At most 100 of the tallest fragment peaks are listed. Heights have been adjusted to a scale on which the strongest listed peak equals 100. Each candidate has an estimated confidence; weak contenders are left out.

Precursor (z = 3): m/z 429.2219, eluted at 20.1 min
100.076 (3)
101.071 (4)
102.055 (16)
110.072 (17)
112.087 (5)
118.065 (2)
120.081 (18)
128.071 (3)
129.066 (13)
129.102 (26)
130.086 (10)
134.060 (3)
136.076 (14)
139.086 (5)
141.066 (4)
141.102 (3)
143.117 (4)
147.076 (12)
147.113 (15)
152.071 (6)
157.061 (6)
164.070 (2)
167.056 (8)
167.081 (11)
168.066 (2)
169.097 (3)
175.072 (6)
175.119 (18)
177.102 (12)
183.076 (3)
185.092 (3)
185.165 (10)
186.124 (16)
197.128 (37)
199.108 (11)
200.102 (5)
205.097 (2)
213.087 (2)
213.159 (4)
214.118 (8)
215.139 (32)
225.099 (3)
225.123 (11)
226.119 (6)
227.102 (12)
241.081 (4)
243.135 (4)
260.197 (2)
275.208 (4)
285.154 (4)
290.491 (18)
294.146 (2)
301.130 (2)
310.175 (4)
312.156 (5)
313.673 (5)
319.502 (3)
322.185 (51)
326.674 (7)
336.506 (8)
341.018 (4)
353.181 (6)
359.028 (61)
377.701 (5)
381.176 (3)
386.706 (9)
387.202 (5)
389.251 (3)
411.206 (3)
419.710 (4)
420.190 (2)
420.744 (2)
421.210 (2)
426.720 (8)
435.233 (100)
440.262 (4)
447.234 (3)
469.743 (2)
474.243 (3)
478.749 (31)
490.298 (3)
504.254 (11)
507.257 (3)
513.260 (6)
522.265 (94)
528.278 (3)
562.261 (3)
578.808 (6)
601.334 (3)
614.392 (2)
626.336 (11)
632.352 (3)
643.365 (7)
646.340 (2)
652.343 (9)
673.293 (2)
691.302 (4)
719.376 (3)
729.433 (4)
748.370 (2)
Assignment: ELSSPEPTNRR [confident, 99%]
Modified residues: none
Explained intensity: 50%
Bonds covered: 7 of 10
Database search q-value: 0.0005
Residues whose order the peaks leave open: P7-R10
Interpreted peaks:
ion	m/z
y1	175.119
y5	643.365
y5^2	322.185
y6^2	386.706
y7^2	435.233
y8^2	478.749
y8^3	319.502
y9^2	522.265
y10^2	578.808
b2	243.135
y5-NH3	626.336
y5-NH3^2	313.673
y6-H2O^2	377.701
y7-NH3^2	426.720
y8-H2O^2	469.743
y9-H2O^2	513.260
b2-H2O	225.123
b3-H2O	312.156
a1	102.055
a2	215.139
int(SS-CO)	147.076
int(SS-H2O)	157.061
int(SP-H2O)	167.081
int(SS)	175.072
int(SP)	185.092
int(PT)	199.108
int(PE)	227.102
Imm-R-NH3	112.087

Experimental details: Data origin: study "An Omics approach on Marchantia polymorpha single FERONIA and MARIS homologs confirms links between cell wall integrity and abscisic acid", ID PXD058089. The sample analysed here came from Marchantia polymorpha. The study compares Marchantia polymorpha knock-down mutants of the FERONIA homolog (Mpfer-1) and the MARIS homolog (Mpmri-1) with wild-type Tak-1 and Tak-2 by transcriptomics and proteomics. It asks how these cell wall integrity components regulate defense and abscisic acid responses. Sample details: run type: fraction series; material: thallus with rhizoids; pooled conditions: Tak-1, Tak-2, Mpfer-1, Mpmri-1; extract: strong cation exchange fractionation; fraction: SCX fraction 8. Peptides were generated by digestion with trypsin. Fragmentation: HCD; instrument: Q Exactive Plus.